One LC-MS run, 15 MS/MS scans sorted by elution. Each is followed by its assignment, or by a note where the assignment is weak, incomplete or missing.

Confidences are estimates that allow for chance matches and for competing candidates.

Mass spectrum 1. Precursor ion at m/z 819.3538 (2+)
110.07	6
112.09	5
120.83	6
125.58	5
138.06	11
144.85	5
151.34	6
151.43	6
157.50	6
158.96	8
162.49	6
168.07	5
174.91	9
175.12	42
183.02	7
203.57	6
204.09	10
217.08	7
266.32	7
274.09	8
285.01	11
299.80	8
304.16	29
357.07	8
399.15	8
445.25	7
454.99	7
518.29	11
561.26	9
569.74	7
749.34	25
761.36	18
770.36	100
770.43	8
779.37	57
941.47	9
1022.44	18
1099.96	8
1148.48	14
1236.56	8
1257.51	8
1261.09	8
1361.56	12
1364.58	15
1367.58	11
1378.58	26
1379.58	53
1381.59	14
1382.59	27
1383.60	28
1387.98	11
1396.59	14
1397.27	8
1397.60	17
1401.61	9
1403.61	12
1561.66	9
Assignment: (tmtpro)-SGS(ph)GSESTGAEER
Conf.: fairly confident
Competing matches: (tmtpro)-S(ph)GSGSESTGAEER (doubtful)
Same sequence; the site is what is uncertain.
Monoisotopic mass: 1636.6902 Da | From protein: E3 ubiquitin-protein ligase TRIP12 (TRIP12, Q14669) | Order not fixed by the main ion series: S1-S3, G4-E6, S7-T8, G9-E11
Identified fragments (best match):
175.12,y1 +R
304.16,y2 +E
561.26,y5 +GAE
749.34,y7 +ST
1022.44,y10 +GSE
1148.48,y12-H3PO4
518.29,b3-H3PO4
1236.56,b11-H3PO4
770.36,precursor-H3PO4²⁺
112.09,imm R-NH3

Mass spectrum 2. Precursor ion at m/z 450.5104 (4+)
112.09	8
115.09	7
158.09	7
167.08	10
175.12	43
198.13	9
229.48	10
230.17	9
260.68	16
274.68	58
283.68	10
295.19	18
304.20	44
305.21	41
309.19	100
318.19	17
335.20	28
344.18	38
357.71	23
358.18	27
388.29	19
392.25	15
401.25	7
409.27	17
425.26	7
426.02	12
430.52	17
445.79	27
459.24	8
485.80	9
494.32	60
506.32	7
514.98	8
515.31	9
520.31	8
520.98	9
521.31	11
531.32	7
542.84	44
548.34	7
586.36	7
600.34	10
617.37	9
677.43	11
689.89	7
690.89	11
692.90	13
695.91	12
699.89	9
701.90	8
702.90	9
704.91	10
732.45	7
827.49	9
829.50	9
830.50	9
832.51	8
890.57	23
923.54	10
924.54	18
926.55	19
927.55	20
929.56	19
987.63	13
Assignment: (tmtpro)-SRS(ph)PPPVSK(tmtpro)R
Conf.: confident
Monoisotopic mass: 1798.0112 Da | From protein: Serine/arginine-rich splicing factor 2 (SRSF2, Q01130) | Order not fixed by the main ion series: P6-K9
Identified fragments:
175.12,y1 +R
890.57,y5
445.79,y5²⁺
987.63,y6 +P
494.32,y6²⁺
542.84,y7²⁺ +P
392.25,b1 +(tmtpro)-S
274.68,b2²⁺ +R
358.18,b3²⁺ +S(ph)
158.09,y1-NH3
677.43,y3-NH3
485.80,y6-NH3²⁺
531.32,b2-NH3
617.37,b3-H3PO4
309.19,b3-H3PO4²⁺
357.71,b4-H3PO4²⁺
426.02,precursor-H3PO4⁴⁺
600.34,precursor³⁺
112.09,imm R-NH3
305.21,intact tag

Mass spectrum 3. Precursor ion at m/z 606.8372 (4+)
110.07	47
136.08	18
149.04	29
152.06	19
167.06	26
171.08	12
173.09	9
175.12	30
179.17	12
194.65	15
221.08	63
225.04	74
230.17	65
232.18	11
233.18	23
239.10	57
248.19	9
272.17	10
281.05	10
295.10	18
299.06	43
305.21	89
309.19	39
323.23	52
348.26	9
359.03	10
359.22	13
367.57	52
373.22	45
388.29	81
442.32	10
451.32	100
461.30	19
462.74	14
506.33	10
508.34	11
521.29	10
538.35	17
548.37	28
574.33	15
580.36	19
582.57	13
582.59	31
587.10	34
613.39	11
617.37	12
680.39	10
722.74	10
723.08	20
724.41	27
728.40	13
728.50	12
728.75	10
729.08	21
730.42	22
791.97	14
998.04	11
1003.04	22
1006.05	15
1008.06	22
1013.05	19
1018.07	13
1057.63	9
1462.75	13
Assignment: (tmtpro)-SRS(ph)QPC(cam)VLNDK(tmtpro)K(tmtpro)
Conf.: leaning
Competing matches: (tmtpro)-S(ph)RSQPC(cam)VLNDK(tmtpro)K(tmtpro) (doubtful)
Same sequence; the site is what is uncertain.
From protein: Protein FAM53B (FAM53B, Q14153)
Identified fragments (best match):
451.32,y1 +K(tmtpro)
442.32,y2²⁺ +K(tmtpro)
613.39,y5²⁺ +LND
1008.06,y11-H2O²⁺
617.37,b3-H3PO4
309.19,b3-H3PO4²⁺
373.22,b4-H3PO4²⁺
305.21,intact tag

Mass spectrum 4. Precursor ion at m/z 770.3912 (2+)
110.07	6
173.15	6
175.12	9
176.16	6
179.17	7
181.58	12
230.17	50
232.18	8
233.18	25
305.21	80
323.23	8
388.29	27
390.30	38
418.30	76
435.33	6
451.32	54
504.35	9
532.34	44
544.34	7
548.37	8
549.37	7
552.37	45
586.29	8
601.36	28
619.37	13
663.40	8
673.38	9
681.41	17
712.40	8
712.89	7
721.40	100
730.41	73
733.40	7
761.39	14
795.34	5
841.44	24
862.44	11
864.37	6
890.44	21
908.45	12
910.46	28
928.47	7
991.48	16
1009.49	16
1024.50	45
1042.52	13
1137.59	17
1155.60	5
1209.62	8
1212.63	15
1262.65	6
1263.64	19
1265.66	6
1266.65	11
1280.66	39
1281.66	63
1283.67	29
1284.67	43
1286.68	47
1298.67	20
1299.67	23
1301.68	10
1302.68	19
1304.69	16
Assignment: (tmtpro)-LNS(ph)C(cam)ETK(tmtpro)
Conf.: confident
Monoisotopic mass: 1538.7661 Da | From protein: Calmodulin-regulated spectrin-associated protein 1 (CAMSAP1, Q5T5Y3) | Order not fixed by the main ion series: none
Identified fragments:
451.32,y1 +K(tmtpro)
552.37,y2 +T
681.41,y3 +E
841.44,y4 +C(cam)
418.30,b1 +(tmtpro)-L
532.34,b2 +N
663.40,y3-H2O
910.46,y5-H3PO4
1024.50,y6-H3PO4
601.36,b3-H3PO4
890.44,b5-H3PO4
991.48,b6-H3PO4
390.30,a1
504.35,a2
721.40,precursor-H3PO4²⁺
761.39,precursor-H2O²⁺
305.21,intact tag

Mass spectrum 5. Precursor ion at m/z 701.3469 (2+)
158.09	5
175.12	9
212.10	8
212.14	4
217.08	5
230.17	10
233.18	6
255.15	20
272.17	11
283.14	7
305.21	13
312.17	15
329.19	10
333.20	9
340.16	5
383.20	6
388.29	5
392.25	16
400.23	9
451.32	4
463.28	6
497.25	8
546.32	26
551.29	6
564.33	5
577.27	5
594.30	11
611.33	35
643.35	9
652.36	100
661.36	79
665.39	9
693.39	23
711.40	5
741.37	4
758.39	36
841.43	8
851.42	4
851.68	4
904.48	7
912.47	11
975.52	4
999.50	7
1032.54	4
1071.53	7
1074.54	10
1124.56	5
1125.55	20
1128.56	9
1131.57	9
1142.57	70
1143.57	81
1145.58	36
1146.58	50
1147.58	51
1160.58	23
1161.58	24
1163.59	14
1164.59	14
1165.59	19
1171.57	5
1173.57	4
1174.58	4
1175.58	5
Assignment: (tmtpro)-SAT(ph)FPNAGPR
Conf.: confident
Monoisotopic mass: 1400.6774 Da | From protein: Ras-specific guanine nucleotide-releasing factor RalGPS2 (RALGPS2, Q86X27) | Order not fixed by the main ion series: P5-N6
Identified fragments:
175.12,y1 +R
272.17,y2 +P
329.19,y3 +G
400.23,y4 +A
611.33,y6 +PN
758.39,y7 +F
392.25,b1 +(tmtpro)-S
463.28,b2 +A
158.09,y1-NH3
255.15,y2-NH3
312.17,y3-NH3
383.20,y4-NH3
497.25,y5-NH3
594.30,y6-NH3
741.37,y7-NH3
841.43,y8-H3PO4
912.47,y9-H3PO4
546.32,b3-H3PO4
693.39,b4-H3PO4
904.48,b6-H3PO4
975.52,b7-H3PO4
1032.54,b8-H3PO4
652.36,precursor-H3PO4²⁺
283.14,PNA internal
340.16,PNAG internal
305.21,intact tag

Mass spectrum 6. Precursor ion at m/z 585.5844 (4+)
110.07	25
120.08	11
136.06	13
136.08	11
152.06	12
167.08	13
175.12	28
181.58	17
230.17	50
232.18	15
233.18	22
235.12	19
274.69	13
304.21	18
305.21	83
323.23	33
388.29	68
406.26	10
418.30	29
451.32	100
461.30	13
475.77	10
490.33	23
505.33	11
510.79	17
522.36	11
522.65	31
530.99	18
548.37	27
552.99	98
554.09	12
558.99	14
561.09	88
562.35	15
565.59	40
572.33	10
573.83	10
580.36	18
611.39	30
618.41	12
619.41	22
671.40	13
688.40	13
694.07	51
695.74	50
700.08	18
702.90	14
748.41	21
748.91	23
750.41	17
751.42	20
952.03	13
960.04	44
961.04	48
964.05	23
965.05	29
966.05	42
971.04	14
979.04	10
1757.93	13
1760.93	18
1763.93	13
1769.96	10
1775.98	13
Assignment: (tmtpro)-K(tmtpro)LELESRGS(ph)AEK(tmtpro)
Conf.: tentative
Competing matches: (tmtpro)-K(tmtpro)LELES(ph)RGSAEK(tmtpro) (doubtful)
Same sequence; the site is what is uncertain.
From protein: Paralemmin-3 (PALM3, A6NDB9)
Identified fragments (best match):
451.32,y1 +K(tmtpro)
580.36,y2 +E
490.33,b3²⁺ +(tmtpro)-K(tmtpro)LE
611.39,b5²⁺ +LE
562.35,y2-H2O
510.79,y7-H3PO4²⁺
561.09,precursor-H3PO4⁴⁺
305.21,intact tag

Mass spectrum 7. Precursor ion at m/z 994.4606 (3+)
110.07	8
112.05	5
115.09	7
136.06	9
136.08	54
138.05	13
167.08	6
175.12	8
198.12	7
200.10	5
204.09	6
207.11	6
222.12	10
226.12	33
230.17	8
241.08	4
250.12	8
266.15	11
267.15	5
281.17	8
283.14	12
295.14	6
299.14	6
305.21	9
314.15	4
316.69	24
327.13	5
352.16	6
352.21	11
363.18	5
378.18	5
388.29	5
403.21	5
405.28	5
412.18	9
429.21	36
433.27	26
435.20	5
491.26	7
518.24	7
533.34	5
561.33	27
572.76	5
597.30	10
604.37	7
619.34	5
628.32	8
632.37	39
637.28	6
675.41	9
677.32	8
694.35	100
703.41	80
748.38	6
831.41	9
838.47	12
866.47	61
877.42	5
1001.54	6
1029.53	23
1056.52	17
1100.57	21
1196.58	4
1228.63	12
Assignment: (tmtpro)-QQAAYYAQTS(ph)PQGM(ox)PQHPPAPQGQ
Conf.: fairly confident
Competing matches: (tmtpro)-QQAAYYAQT(ph)SPQGM(ox)PQHPPAPQGQ (doubtful)
Same sequence; the site is what is uncertain.
Monoisotopic mass: 2980.3500 Da | From protein: Far upstream element-binding protein 1 (FUBP1, Q96AE4) | Order not fixed by the main ion series: T9-M14, P15-Q16, P19-A20, P21-Q24
Identified fragments (best match):
429.21,y4
597.30,y6 +PA
694.35,y7 +P
831.41,y8 +H
1056.52,y10 +PQ
433.27,b1 +(tmtpro)-Q
561.33,b2 +Q
632.37,b3 +A
703.41,b4 +A
866.47,b5 +Y
1029.53,b6 +Y
1100.57,b7 +A
1228.63,b8 +Q
314.15,y3-H2O
412.18,y4-NH3
677.32,y7-NH3
1196.58,y12-CH4SO
405.28,a1
533.34,a2
604.37,a3
675.41,a4
838.47,a5
1001.54,a6
198.12,PQ-CO internal
200.10,QA internal
226.12,PQ internal
266.15,PPA internal
283.14,PQG internal
299.14,YY-CO internal
327.13,YY internal
363.18,PQH internal
403.21,HPPA internal
491.26,PPAPQ internal
628.32,PQHPPA internal
110.07,imm H
136.08,imm Y
305.21,intact tag

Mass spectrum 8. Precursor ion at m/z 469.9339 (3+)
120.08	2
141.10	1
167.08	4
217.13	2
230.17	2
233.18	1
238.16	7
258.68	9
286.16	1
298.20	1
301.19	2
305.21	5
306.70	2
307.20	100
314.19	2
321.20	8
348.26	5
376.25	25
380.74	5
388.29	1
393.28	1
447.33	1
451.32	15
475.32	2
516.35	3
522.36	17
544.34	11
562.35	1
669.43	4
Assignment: (tmtpro)-AVS(ph)PFAK(tmtpro)
Conf.: confident
Monoisotopic mass: 1406.7820 Da | From protein: Phosphatidylinositide phosphatase SAC2 (INPP5F, Q9Y2H2) | Order not fixed by the main ion series: S3-P4
Identified fragments:
451.32,y1 +K(tmtpro)
522.36,y2 +A
669.43,y3 +F
376.25,b1 +(tmtpro)-A
475.32,b2 +V
544.34,b3-H3PO4
348.26,a1
447.33,a2
120.08,imm F
305.21,intact tag

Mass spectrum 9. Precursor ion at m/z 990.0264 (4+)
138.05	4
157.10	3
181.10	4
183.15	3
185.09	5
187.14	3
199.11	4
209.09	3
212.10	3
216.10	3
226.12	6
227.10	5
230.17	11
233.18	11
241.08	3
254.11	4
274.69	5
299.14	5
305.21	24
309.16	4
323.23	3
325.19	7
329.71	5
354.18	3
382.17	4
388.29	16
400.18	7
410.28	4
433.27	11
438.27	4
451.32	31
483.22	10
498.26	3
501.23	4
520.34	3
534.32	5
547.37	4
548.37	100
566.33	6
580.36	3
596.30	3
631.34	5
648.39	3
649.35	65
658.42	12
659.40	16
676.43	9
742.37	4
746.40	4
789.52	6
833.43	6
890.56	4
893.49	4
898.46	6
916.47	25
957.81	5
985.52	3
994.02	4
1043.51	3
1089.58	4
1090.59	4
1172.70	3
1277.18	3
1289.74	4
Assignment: (tmtpro)-QTDPST(ph)PQQESSK(tmtpro)PLGGIQPSSQTIQPK(tmtpro)
Conf.: leaning
Competing matches: (tmtpro)-QTDPSTPQQESS(ph)K(tmtpro)PLGGIQPSSQTIQPK(tmtpro) (doubtful); (tmtpro)-QTDPSTPQQES(ph)SK(tmtpro)PLGGIQPSSQTIQPK(tmtpro) (doubtful)
Same sequence; the site is what is uncertain.
From protein: Cyclin-dependent kinase 13 (CDK13, Q14004)
Identified fragments (best match):
451.32,y1 +K(tmtpro)
548.37,y2 +P
274.69,y2²⁺
676.43,y3 +Q
789.52,y4 +I
890.56,y5 +T
1289.74,y9
433.27,b1 +(tmtpro)-Q
534.32,b2 +T
649.35,b3 +D
746.40,b4 +P
833.43,b5 +S
658.42,y3-H2O
659.40,y3-NH3
631.34,b3-H2O
916.47,b6-H3PO4
985.52,precursor-H2O⁴⁺
157.10,PS-CO internal
185.09,PS internal
216.10,SQ internal
226.12,PQ internal
325.19,PLGG internal
354.18,PQQ internal
400.18,QPSS internal
438.27,PLGGI internal
483.22,PQQE internal
501.23,PSSQT internal
520.34,SK(tmtpro) internal
566.33,PLGGIQ internal
305.21,intact tag

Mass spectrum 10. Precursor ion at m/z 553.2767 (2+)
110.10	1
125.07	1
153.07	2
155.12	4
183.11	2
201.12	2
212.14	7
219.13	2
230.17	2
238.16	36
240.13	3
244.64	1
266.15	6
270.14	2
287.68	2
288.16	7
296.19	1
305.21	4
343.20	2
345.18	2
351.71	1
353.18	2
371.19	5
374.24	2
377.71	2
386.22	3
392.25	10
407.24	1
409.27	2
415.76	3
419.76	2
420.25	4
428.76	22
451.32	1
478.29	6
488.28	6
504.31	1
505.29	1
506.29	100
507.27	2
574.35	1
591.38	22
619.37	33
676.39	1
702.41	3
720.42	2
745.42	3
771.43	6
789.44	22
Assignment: (tmtpro)-SNITS(ph)LS
Conf.: fairly confident
Competing matches: (tmtpro)-SNIT(ph)SLS (doubtful)
Same sequence; the site is what is uncertain.
Monoisotopic mass: 1104.5389 Da | Order not fixed by the main ion series: L6-S7
Identified fragments (best match):
219.13,y2 +LS
392.25,b1 +(tmtpro)-S
506.29,b2 +N
619.37,b3 +I
720.42,b4 +T
201.12,y2-H2O
288.16,y3-H3PO4
488.28,b2-H2O
702.41,b4-H2O
789.44,b5-H3PO4
478.29,a2
591.38,a3
305.21,intact tag

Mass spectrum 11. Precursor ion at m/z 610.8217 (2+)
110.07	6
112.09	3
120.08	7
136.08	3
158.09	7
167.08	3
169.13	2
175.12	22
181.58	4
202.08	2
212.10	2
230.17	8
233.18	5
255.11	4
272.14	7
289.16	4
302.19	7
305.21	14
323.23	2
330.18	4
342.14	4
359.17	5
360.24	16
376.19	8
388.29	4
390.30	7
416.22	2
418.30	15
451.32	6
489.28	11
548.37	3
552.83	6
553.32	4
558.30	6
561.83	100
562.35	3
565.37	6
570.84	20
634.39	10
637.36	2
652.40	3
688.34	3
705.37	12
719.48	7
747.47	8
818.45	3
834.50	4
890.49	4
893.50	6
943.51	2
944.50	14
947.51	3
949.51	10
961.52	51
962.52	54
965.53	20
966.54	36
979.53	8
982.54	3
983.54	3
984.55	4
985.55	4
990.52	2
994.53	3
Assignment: (tmtpro)-LFS(ph)ISNR
Conf.: confident
Monoisotopic mass: 1219.6287 Da | From protein: G-protein coupled receptor 161 (GPR161, Q8N6U8) | Order not fixed by the main ion series: none
Identified fragments:
175.12,y1 +R
289.16,y2 +N
376.19,y3 +S
489.28,y4 +I
418.30,b1 +(tmtpro)-L
565.37,b2 +F
158.09,y1-NH3
272.14,y2-NH3
359.17,y3-NH3
558.30,y5-H3PO4
705.37,y6-H3PO4
634.39,b3-H3PO4
747.47,b4-H3PO4
834.50,b5-H3PO4
390.30,a1
561.83,precursor-H3PO4²⁺
112.09,imm R-NH3
120.08,imm F
305.21,intact tag

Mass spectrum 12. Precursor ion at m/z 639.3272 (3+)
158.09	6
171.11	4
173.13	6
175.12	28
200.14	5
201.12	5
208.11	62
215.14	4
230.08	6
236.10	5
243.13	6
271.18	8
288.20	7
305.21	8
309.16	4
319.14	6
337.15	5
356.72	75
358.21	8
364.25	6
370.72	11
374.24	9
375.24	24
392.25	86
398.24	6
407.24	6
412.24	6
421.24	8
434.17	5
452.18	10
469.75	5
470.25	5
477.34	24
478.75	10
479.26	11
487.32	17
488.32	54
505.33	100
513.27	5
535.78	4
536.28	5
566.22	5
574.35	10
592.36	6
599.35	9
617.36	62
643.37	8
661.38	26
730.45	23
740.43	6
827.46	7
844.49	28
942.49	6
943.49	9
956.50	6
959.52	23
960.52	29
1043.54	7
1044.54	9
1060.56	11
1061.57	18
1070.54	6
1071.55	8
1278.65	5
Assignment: (tmtpro)-SLSS(ph)PTDNLELSLR
Conf.: confident
Monoisotopic mass: 1914.9624 Da | From protein: ARF GTPase-activating protein GIT1 (GIT1, Q9Y2X7) | Order not fixed by the main ion series: S4-P5
Identified fragments:
175.12,y1 +R
288.20,y2 +L
375.24,y3 +S
488.32,y4 +L
617.36,y5 +E
730.45,y6 +L
844.49,y7 +N
959.52,y8 +D
1060.56,y9 +T
392.25,b1 +(tmtpro)-S
505.33,b2 +L
592.36,b3 +S
158.09,y1-NH3
271.18,y2-NH3
358.21,y3-NH3
599.35,y5-H2O
356.72,y6-H2O²⁺
827.46,y7-NH3
942.49,y8-NH3
1043.54,y9-NH3
487.32,b2-H2O
574.35,b3-H2O
661.38,b4-H3PO4
364.25,a1
477.34,a2
173.13,LS-CO internal
201.12,LS internal
215.14,LE-CO internal
230.08,DN internal
243.13,LE internal
305.21,intact tag

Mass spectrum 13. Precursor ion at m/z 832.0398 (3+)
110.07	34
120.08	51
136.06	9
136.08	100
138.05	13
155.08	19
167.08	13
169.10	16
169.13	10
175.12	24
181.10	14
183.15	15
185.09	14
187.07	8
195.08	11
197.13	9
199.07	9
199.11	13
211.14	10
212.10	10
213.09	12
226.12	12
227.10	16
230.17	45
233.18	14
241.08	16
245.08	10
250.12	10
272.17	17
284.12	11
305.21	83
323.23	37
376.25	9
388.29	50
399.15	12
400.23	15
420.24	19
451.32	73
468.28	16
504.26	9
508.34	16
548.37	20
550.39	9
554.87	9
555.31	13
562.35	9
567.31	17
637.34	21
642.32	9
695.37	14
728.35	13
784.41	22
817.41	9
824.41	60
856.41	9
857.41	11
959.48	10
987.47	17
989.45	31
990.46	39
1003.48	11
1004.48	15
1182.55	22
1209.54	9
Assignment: (tmtpro)-YSFDGDYGALFQSHS(ph)YPR
Conf.: fairly confident
Competing matches: (tmtpro)-YSFDGDYGALFQS(ph)HSYPR (doubtful)
Same sequence; the site is what is uncertain.
Monoisotopic mass: 2493.0963 Da | From protein: Leucine-rich repeat and fibronectin type III domain-containing protein 1 (LRFN1, Q9P244) | Order not fixed by the main ion series: F3-D4, G5-D6, Y7-G8, A9-Y16
Identified fragments (best match):
175.12,y1 +R
272.17,y2 +P
468.28,b1 +(tmtpro)-Y
555.31,b2 +S
817.41,b4 +FD
989.45,b6 +GD
1209.54,b8 +YG
504.26,y4-H3PO4
728.35,y6-H3PO4
1003.48,y8-H3PO4
110.07,imm H
120.08,imm F
136.08,imm Y
305.21,intact tag

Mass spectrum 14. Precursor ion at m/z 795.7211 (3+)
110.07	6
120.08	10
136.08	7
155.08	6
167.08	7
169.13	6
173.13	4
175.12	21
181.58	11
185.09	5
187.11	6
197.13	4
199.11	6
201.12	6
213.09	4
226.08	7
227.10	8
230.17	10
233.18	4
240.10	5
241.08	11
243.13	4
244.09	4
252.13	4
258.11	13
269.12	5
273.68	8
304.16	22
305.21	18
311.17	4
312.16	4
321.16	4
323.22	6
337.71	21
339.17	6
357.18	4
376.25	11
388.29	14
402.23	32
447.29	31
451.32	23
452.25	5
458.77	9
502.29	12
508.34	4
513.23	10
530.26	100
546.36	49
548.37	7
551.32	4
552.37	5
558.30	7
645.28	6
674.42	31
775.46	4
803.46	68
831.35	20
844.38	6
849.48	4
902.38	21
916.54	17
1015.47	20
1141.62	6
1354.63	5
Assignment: (tmtpro)-AAVQELSSS(ph)ILAGEDPEER
Conf.: tentative
Competing matches: (tmtpro)-AAVQELSS(ph)SILAGEDPEER (tentative)
Same sequence; the site is what is uncertain.
From protein: Presenilin-1 (PSEN1, P49768)
Identified fragments (best match):
175.12,y1 +R
304.16,y2 +E
530.26,y4 +PE
645.28,y5 +D
831.35,y7 +GE
902.38,y8 +A
1015.47,y9 +L
376.25,b1 +(tmtpro)-A
447.29,b2 +A
546.36,b3 +V
674.42,b4 +Q
803.46,b5 +E
916.54,b6 +L
513.23,y4-NH3
775.46,a5
173.13,LS-CO internal
185.09,DP-CO internal
199.11,PE-CO internal
201.12,LS internal
213.09,DP internal
227.10,PE internal
240.10,QE-H2O internal
243.13,EL internal
258.11,QE internal
339.17,VQE-H2O internal
357.18,VQE internal
305.21,intact tag

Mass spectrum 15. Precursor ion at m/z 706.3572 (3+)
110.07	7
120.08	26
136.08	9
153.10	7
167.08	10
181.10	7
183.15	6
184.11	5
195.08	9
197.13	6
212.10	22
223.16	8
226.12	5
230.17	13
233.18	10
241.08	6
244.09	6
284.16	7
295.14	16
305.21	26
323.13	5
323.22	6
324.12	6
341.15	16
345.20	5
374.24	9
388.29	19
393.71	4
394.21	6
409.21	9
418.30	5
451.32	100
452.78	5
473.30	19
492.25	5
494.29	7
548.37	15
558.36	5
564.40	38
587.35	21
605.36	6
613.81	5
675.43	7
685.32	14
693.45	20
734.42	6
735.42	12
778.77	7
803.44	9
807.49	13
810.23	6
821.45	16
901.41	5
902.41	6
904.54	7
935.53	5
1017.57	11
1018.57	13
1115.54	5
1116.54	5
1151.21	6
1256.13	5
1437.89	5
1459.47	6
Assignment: (tmtpro)-S(ph)VNFSLT(ph)PNEIK(tmtpro)
Conf.: confident
Monoisotopic mass: 2116.0504 Da | From protein: Microtubule-associated protein 1B (MAP1B, P46821) | Order not fixed by the main ion series: S1-N3, F4-T7
Identified fragments:
451.32,y1 +K(tmtpro)
564.40,y2 +I
693.45,y3 +E
807.49,y4 +N
904.54,y5 +P
452.78,y5²⁺
685.32,b3 +(tmtpro)-S(ph)VN
675.43,y3-H2O
494.29,y6-H3PO4²⁺
473.30,b2-H3PO4
587.35,b3-H3PO4
734.42,b4-H3PO4
821.45,b5-H3PO4
901.41,b5-H2O
1115.54,b7-H3PO4
184.11,PN-CO internal
212.10,PN internal
244.09,NE internal
323.13,PNE-H2O internal
341.15,PNE internal
120.08,imm F
305.21,intact tag
1116.54,b7-H3PO4 M+1

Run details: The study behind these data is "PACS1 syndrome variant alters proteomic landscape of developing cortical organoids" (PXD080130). Organism of origin: Homo sapiens. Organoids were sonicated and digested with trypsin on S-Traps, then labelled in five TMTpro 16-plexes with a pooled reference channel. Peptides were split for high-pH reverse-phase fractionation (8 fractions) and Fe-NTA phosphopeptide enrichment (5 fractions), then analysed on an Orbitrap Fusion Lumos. Sample details: material: cortical organoids. enzyme=trypsin. Tandem mass spectra were obtained on Orbitrap Fusion Lumos by means of HCD fragmentation.